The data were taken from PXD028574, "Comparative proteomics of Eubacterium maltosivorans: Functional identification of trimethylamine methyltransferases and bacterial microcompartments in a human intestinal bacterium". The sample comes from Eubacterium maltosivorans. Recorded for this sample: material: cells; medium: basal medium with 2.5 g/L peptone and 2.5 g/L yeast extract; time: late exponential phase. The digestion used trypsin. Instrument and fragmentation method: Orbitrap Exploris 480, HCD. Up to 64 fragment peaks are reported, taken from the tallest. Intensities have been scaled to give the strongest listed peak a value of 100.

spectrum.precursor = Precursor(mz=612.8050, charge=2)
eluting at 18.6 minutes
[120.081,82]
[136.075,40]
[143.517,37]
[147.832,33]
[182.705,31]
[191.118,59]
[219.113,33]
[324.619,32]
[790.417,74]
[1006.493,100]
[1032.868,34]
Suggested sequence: FASEGSCVIVGR (60%) or another sequence or form (40%)
Neutral mass: 1223.595 Da
Fragment annotation: Imm-F 120.081; a2+ 191.118; b2+ 219.113; y8+ 790.417; y10+ 1006.493